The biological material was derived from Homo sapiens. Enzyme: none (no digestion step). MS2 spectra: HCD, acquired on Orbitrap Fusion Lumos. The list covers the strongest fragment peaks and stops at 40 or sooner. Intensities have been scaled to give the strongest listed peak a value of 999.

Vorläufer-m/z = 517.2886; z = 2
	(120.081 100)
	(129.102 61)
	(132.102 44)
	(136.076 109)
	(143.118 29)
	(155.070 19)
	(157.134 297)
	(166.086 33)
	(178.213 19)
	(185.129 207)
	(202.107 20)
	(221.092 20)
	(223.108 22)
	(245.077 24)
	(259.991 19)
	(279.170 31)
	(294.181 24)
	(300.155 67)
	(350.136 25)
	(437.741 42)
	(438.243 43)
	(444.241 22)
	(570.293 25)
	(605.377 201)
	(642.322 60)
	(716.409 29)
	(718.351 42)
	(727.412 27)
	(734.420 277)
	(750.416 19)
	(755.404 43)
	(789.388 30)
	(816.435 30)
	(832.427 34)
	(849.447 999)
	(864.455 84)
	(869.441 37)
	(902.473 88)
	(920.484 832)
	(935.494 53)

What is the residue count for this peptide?
Length: 9 residues.

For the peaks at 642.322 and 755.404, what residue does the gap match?
The observed gap, 113.082, agrees with the residue mass of leucine or isoleucine (L/I), 113.084.

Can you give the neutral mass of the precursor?
1032.563 Da, the result of (m/z minus 1.00728) times 2.

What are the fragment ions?
y1 +L (132.102), y2 +F (279.170), y5 +GRL (605.377), y6 +E (734.420), y7 +D (849.447), y8 +A (920.484), b2 +IA (185.129), b3 +D (300.155), b6 +EGR (642.322), b7 +L (755.404), b8 +F (902.473), y6-H2O (716.409), y7-NH3 (832.427), a2 (157.134), a7 (727.412), internal-DE (245.077), imm F (120.081)

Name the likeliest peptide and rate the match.
IADEGRLFL
Posterior probability: 99%

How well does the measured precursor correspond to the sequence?
m/z calculated: 517.2875. Resulting error: +2.2 ppm.

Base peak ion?
The m/z 849.447 peak is y7, meaning the last 7 residues (DEGRLFL), charge 1+.

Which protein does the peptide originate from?
Receptor-type tyrosine-protein phosphatase C (PTPRC, P08575), residues 646 to 654.